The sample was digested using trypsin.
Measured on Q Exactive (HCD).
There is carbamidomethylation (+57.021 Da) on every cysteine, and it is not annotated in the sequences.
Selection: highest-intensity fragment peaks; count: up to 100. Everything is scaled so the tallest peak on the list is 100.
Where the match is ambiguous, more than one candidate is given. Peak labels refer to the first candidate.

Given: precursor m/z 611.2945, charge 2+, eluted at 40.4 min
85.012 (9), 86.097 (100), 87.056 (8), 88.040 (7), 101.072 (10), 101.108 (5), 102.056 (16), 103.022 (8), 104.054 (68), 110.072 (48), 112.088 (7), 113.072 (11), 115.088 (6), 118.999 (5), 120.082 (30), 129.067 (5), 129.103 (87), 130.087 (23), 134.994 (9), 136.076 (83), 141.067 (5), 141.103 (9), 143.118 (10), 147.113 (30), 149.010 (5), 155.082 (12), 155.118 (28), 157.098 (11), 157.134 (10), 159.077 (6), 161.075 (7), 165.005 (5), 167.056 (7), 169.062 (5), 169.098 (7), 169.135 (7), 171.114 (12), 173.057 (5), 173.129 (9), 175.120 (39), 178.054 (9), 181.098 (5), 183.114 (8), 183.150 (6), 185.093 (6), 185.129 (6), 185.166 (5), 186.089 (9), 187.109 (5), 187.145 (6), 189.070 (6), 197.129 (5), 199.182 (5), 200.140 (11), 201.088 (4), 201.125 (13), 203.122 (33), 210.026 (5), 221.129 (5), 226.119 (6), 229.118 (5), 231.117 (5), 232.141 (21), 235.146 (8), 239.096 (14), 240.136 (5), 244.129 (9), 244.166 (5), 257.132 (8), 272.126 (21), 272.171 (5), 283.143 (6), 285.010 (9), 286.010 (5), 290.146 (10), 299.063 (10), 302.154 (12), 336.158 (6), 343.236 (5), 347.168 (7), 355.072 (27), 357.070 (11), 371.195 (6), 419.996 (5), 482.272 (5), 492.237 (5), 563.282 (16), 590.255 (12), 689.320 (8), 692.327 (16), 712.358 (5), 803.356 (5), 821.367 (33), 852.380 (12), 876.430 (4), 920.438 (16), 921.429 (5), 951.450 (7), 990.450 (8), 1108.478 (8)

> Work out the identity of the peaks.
{"175.12": "y1 +R", "492.24": "y4 +TSE", "563.28": "y5 +A", "692.33": "y6 +E", "821.37": "y7 +E", "920.44": "y8 +V", "171.11": "b2 +LG", "302.15": "b3 +M", "803.36": "y7-H2O", "143.12": "a2", "86.10": "L/I immonium", "102.06": "E immonium", "104.05": "M immonium", "112.09": "R-NH3 immonium"}

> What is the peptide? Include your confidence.
- LGMVEEATSER, probability 99%